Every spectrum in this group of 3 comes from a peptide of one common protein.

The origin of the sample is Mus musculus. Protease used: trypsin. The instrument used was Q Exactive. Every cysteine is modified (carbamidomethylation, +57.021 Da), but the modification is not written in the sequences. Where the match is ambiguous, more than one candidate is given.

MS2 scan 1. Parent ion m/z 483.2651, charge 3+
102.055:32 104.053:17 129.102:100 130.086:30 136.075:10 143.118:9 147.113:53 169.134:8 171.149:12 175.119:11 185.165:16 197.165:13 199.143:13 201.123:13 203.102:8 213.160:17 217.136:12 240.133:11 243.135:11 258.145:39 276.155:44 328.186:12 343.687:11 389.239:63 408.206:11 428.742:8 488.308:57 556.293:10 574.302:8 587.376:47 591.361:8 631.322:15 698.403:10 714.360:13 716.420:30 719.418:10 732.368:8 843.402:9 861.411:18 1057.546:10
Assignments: 147.113 y_1 +K, 276.155 y_2 +E, 389.239 y_3 +L, 488.308 y_4 +V, 587.376 y_5 +V, 716.420 y_6 +E, 574.302 b_6, 631.322 b_7 +G, 732.368 b_8 +T, 861.411 b_9 +E, 129.102 y_1-H2O, 130.086 y_1-NH3, 258.145 y_2-H2O, 698.403 y_6-H2O, 428.742 y_8-H2O²⁺, 1057.546 y_11-H2O, 556.293 b_6-H2O, 714.360 b_8-H2O, 843.402 b_9-H2O, 171.149 int. VV-CO, 185.165 int. VL-CO, 199.143 int. VV, 213.160 int. VL, 243.135 int. LE, 328.186 int. EVV, 102.055 E immonium, 104.053 M immonium
Proposed sequence: KIMGGSGTEVVLEK (99%)

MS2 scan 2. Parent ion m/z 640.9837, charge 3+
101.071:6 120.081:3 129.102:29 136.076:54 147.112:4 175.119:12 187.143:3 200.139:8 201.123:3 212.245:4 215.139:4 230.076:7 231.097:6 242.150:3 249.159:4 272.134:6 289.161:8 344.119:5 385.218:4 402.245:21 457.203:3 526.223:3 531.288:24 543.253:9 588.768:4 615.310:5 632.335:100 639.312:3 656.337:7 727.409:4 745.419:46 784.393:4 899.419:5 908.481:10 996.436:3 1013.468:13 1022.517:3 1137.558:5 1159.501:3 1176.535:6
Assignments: 175.119 y_1 +R, 289.161 y_2 +N, 402.245 y_3 +L, 531.288 y_4 +E, 632.335 y_5 +T, 745.419 y_6 +L, 908.481 y_7 +Y, 1022.517 y_8 +N, 1137.558 y_9 +D, 200.139 b_2 +AK, 543.253 b_5 +NND, 272.134 b_5²⁺, 656.337 b_6 +L, 784.393 b_7 +Q, 899.419 b_8 +D, 1013.468 b_9 +N, 1176.535 b_10 +Y, 588.768 b_10²⁺, 385.218 y_3-NH3, 615.310 y_5-NH3, 727.409 y_6-H2O, 526.223 b_5-NH3, 639.312 b_6-NH3, 996.436 b_9-NH3, 1159.501 b_10-NH3, 187.143 int. LT-CO, 215.139 int. LT, 230.076 int. ND, 231.097 int. TE, 242.150 int. LQ, 344.119 int. NND, 457.203 int. NNDL, 101.071 Q immonium, 136.076 Y immonium
Proposed sequence: AKNNDLQDNYLTELNR (95%)

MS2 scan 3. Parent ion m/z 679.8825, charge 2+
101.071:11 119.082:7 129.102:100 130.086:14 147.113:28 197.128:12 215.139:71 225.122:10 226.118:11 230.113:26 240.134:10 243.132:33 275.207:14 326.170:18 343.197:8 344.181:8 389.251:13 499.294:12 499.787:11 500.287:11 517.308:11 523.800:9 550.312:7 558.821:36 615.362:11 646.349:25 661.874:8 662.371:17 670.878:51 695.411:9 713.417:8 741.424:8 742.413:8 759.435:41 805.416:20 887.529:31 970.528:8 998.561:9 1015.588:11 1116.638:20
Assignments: 147.113 y_1 +K, 275.207 y_2 +K, 389.251 y_3 +N, 517.308 y_4 +Q, 646.349 y_5 +E, 759.435 y_6 +L, 887.529 y_7 +K, 1015.588 y_8 +Q, 1116.638 y_9 +T, 558.821 y_9²⁺, 615.362 y_10²⁺ +L, 243.132 b_2 +EL, 344.181 b_3 +T, 713.417 b_6 +QKL, 970.528 b_8 +EQ, 129.102 y_1-H2O, 130.086 y_1-NH3, 741.424 y_6-H2O, 742.413 y_6-NH3, 998.561 y_8-NH3, 499.294 y_8-H2O²⁺, 499.787 y_8-NH3²⁺, 550.312 y_9-NH3²⁺, 225.122 b_2-H2O, 326.170 b_3-H2O, 695.411 b_6-H2O, 215.139 a_2, 670.878 prec-H2O²⁺, 230.113 int. TQ, 343.197 int. LTQ, 101.071 Q immonium, 500.287 y_8-NH3²⁺+i
Proposed sequence: ELTQKLEQNKK (99%)

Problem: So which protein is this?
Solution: Leucine zipper protein 1 (Luzp1, Q8R4U7).

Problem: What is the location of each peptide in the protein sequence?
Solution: ELTQKLEQNKK (213-223), AKNNDLQDNYLTELNR (318-333), KIMGGSGTEVVLEK (768-781).

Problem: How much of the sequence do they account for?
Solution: 41 of 1068 residues covered (4%).